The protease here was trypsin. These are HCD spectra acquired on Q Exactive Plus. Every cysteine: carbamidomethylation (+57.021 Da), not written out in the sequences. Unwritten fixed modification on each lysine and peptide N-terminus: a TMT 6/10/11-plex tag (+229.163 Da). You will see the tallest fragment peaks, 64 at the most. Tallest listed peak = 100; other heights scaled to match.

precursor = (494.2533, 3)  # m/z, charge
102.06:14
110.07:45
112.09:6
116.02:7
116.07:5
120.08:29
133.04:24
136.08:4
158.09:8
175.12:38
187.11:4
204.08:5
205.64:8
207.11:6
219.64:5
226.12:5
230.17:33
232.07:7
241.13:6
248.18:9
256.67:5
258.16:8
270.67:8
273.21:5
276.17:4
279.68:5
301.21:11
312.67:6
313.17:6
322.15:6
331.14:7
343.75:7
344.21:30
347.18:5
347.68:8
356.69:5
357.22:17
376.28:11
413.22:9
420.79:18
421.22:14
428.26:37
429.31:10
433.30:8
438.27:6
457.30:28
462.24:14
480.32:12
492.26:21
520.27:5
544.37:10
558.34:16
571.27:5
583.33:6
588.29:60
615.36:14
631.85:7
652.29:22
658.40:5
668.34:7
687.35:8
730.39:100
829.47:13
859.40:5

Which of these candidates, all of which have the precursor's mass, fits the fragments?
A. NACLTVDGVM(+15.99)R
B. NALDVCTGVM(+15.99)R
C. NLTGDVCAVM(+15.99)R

C
For the b and y ions, the match counts are 4 for A, 4 for B and 10 for C.

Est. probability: 0.99
Assignments: 175.12 -> y1, 322.15 -> y2, 421.22 -> y3, 492.26 -> y4, 652.29 -> y5, 344.21 -> b1, 457.30 -> b2, 558.34 -> b3, 615.36 -> b4, 730.39 -> b5, 158.09 -> y1-NH3, 258.16 -> y2-CH4SO, 357.22 -> y3-CH4SO, 428.26 -> y4-CH4SO, 588.29 -> y5-CH4SO, 859.40 -> y8-CH4SO, 331.14 -> internal VCA, 112.09 -> immonium R-NH3, 133.04 -> immonium C(cam), 230.17 -> intact tag